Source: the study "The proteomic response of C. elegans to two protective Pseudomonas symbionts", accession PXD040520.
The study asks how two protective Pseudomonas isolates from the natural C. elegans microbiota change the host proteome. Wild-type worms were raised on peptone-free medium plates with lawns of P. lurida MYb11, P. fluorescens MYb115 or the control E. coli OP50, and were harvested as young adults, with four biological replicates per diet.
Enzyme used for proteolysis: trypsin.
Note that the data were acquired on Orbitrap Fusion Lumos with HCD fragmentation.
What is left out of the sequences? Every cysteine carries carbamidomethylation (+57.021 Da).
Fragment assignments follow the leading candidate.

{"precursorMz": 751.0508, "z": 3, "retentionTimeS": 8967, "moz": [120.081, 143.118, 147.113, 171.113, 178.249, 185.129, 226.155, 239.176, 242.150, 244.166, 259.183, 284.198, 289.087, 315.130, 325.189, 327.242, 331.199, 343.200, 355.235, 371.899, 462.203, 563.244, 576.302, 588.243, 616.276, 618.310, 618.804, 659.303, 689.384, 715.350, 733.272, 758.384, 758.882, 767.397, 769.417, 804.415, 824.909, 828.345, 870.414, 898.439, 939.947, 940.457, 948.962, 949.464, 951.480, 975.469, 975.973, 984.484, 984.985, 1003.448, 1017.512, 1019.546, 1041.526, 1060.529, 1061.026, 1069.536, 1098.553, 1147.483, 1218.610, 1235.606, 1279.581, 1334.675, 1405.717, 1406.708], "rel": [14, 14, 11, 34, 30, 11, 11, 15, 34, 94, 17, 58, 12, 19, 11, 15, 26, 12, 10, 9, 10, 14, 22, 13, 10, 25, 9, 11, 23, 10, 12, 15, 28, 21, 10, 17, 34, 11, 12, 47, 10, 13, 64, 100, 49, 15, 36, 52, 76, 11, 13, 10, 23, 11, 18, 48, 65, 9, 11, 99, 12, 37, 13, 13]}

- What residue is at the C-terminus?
  That is lysine (K).

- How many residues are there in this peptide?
  21 residues.

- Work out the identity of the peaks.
  147.113 [y1]; 244.166 [y2]; 331.199 [y3]; 576.302 [y6]; 689.384 [y7]; 804.415 [y8]; 951.480 [y9]; 1098.553 [y10]; 1235.606 [y11]; 618.310 [y11²⁺]; 1334.675 [y12]; 1405.717 [y13]; 767.397 [y14²⁺]; 824.909 [y15²⁺]; 898.439 [y16²⁺]; 948.962 [y17²⁺]; 984.484 [y18²⁺]; 1069.536 [y20²⁺]; 171.113 [b2]; 284.198 [b3]; 355.235 [b4]; 226.155 [y2-H2O]; 758.384 [y14-H2O²⁺]; 758.882 [y14-NH3²⁺]; 939.947 [y17-H2O²⁺]; 940.457 [y17-NH3²⁺]; 975.469 [y18-H2O²⁺]; 975.973 [y18-NH3²⁺]; 1060.529 [y20-H2O²⁺]; 1061.026 [y20-NH3²⁺]; 143.118 [a2]; 327.242 [a4]; 185.129 [internal-LA]; 242.150 [internal-GLA]; 315.130 [internal-DQA]; 343.200 [internal-GLAT]; 462.203 [internal-FDQA]; 120.081 [imm F]; 949.464 [y17²⁺ 13C]; 984.985 [y18²⁺ 13C]

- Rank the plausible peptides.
  #1 IGLATFDQAVHFFDISSASPK, secure

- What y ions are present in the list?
  y1, y2, y3, y6, y7, y8, y9, y10, y11, y12, y13, y14, y15, y16, y17, y18 and y20.